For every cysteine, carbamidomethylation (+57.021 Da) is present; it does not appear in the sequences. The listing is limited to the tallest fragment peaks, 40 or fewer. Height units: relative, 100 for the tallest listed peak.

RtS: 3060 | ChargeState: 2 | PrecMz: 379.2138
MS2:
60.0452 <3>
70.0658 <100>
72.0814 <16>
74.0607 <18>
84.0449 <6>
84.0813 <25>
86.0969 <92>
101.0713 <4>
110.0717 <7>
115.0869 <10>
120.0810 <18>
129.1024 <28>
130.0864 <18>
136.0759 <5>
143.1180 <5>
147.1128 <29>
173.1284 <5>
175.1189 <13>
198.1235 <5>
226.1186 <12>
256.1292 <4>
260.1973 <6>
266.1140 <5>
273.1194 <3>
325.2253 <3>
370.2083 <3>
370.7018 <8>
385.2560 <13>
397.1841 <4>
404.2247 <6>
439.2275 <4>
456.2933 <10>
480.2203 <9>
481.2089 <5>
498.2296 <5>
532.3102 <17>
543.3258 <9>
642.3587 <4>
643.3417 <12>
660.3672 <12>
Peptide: (+42.01)-ATSAPLR
Match probability: 0.85
Other candidates: something else, probability 0.15
Elemental formula: C32H56N10O11
Calculated monoisotopic mass: 756.4130 Da
Share of listed intensity explained: 49%
Backbone bonds with an ion: 4 of 6
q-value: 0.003
Precursor neutral mass: 756.413 Da
Residues whose order the peaks leave open: A1-T2, P5-L6
Peak annotations: imm P at 70.0658, imm L/I at 86.0969, imm T at 74.0607, y1 at 175.1189, y3 at 385.2560, y4 at 456.2933, y5 at 543.3258, prec-NH3 2+ at 370.7018, internal SAP at 256.1292, imm S at 60.0452, prec-H2O 2+ at 370.2083

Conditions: Sample origin: Homo sapiens. Sample conditions: material: anti-Flag immunoprecipitate from whole-cell lysate; extract: Flag affinity pull-down, SDS-PAGE gel bands. Digestion: trypsin. Which instrument and fragmentation? Q Exactive HF and HCD.